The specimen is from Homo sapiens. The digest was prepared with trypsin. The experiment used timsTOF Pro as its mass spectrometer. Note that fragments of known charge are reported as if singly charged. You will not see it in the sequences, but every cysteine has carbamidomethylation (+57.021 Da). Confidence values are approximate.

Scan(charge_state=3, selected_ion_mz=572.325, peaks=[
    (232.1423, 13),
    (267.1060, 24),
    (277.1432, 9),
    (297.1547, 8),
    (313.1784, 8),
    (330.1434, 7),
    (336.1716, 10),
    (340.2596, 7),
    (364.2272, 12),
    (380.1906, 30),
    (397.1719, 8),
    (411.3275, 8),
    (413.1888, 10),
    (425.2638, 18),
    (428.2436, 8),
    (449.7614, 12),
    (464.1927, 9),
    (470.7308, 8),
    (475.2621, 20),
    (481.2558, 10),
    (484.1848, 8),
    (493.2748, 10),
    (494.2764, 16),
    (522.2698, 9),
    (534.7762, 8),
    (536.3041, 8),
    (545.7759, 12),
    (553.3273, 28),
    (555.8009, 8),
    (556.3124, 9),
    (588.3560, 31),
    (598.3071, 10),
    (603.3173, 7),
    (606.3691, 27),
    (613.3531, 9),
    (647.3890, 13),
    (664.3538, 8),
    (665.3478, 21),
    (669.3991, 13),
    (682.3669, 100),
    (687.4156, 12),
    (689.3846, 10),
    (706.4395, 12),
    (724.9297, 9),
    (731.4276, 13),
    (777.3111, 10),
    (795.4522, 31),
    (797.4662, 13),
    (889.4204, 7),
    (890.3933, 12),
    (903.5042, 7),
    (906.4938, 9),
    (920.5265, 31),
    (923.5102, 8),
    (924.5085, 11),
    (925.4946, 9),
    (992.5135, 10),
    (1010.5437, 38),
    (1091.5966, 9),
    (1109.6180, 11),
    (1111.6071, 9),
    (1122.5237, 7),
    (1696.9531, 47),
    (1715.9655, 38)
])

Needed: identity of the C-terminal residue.
Arginine, i.e. R.

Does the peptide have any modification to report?
No, nothing to report.

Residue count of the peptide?
Number of residues: 14.

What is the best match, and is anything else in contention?
EHLILVSQLEQLHR (0.99)

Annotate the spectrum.
* 267.11 = b(2)
* 340.26 = internal LIL
* 380.19 = b(3)
* 425.26 = y(3)
* 475.26 = b(4)-H2O
* 493.27 = b(4)
* 536.30 = y(4)-NH3
* 553.33 = y(4)
* 588.36 = b(5)-H2O
* 606.37 = b(5)
* 664.35 = y(5)-H2O
* 665.35 = y(5)-NH3
* 682.37 = y(5)
* 687.42 = b(6)-H2O
* 724.93 = y(12)++
* 795.45 = y(6)
* 903.50 = b(8)-NH3
* 906.49 = y(7)-NH3
* 920.53 = b(8)
* 923.51 = y(7)
* 992.51 = y(8)-H2O
* 1010.54 = y(8)
* 1091.60 = y(9)-H2O
* 1109.62 = y(9)

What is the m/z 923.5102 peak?
The signal at m/z 923.5102 corresponds to y(7), namely the last 7 residues (QLEQLHR), charge 1+.

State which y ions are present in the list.
y3, y4, y5, y6, y7, y8, y9 and y12.

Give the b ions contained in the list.
b2, b3, b4, b5 and b8.